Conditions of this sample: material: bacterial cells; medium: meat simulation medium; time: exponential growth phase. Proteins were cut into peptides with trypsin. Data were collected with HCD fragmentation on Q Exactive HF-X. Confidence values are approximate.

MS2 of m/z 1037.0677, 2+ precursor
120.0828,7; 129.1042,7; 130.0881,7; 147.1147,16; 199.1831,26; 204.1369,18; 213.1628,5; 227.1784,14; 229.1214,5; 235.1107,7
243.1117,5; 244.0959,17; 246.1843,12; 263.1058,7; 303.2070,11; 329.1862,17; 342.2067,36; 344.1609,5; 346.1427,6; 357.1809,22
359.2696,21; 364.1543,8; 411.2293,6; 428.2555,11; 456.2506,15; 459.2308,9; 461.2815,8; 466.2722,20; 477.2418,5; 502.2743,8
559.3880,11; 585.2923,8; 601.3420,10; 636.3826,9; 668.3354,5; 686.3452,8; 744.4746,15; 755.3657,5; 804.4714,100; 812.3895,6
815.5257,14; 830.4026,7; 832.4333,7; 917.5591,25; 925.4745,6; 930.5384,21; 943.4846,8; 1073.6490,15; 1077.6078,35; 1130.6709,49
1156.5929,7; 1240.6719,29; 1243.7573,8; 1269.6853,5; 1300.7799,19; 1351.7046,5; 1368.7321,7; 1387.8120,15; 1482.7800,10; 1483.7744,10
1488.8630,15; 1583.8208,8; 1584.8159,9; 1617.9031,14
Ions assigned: 147.1147 [y1], 204.1369 [y2], 303.2070 [y3], 466.2722 [y4], 636.3826 [y6], 804.4714 [y8], 917.5591 [y9], 1073.6490 [y11], 1130.6709 [y12], 1243.7573 [y13], 1300.7799 [y14], 1387.8120 [y15], 1488.8630 [y16], 1617.9031 [y17], 244.0959 [b3], 357.1809 [b4], 456.2506 [b5], 585.2923 [b6], 686.3452 [b7], 830.4026 [b9], 943.4846 [b10], 1156.5929 [b13], 1269.6853 [b14], 129.1042 [y1-H2O], 130.0881 [y1-NH3], 668.3354 [b7-H2O], 755.3657 [b8-H2O], 812.3895 [b9-H2O], 925.4745 [b10-H2O], 329.1862 [a4], 428.2555 [a5], 213.1628 [internal LV], 229.1214 [internal DL], 342.2067 [internal LVE], 502.2743 [internal PAGLY], 601.3420 [internal PAGLYV]
Interpretation: AGDLVETSGLGGVIPAGLYVGK - 0.90
Molecular formula: C93H153N23O30
Calculated monoisotopic mass: 2072.1154 Da
Mass error: +2.6 ppm
Matched intensity: 63%
Backbone bonds with an ion: 16 of 21
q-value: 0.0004
Observed mass: 2072.121 Da
Order not fixed by the main ion series: A1-D3, G12-V13, P15-A16, G17-L18